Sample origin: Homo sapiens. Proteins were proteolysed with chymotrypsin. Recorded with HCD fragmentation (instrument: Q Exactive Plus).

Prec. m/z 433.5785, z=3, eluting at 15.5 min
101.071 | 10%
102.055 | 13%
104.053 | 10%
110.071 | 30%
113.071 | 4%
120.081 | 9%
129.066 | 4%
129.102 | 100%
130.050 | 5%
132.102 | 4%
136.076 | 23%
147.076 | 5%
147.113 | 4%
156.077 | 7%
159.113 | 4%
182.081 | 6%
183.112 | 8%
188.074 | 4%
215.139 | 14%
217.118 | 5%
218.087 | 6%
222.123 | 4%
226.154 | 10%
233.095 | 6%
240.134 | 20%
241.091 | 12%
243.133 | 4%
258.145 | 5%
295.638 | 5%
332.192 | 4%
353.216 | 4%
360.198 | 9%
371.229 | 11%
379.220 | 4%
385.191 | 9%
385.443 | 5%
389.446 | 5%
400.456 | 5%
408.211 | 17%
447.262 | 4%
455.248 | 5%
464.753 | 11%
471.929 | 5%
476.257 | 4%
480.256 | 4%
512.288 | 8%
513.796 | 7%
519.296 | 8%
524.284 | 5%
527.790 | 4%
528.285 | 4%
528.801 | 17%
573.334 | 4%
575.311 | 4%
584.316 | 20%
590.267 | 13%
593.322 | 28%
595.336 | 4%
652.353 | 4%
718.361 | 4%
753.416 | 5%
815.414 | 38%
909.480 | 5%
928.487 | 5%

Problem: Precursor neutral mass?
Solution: The expression (m/z − 1.00728) × 3 evaluates to 1297.714 Da.

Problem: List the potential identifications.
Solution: IEKLPKHRDY
Certainty: very strong

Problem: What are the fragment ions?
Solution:
m/z 815.414: y6
m/z 110.071: immonium H
m/z 593.322: y9++
m/z 136.076: immonium Y
m/z 584.316: y9-H2O++
m/z 528.801: y8++
m/z 408.211: y6++
m/z 215.139: a2
m/z 102.055: immonium E
m/z 590.267: y4
m/z 371.229: b3
m/z 464.753: y7++
m/z 182.081: y1
m/z 295.638: y4++
m/z 353.216: b3-H2O
m/z 243.133: b2
m/z 718.361: y5

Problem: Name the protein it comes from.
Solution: STAM-binding protein (STAMBP, O95630), residues 71 to 80.

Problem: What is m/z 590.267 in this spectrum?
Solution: m/z 590.267 = y4; the last 4 residues (HRDY), charge 1+.

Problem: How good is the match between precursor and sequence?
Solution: Since the calculated m/z is 433.5787, the error works out to -0.5 ppm.

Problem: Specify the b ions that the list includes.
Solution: b2 and b3.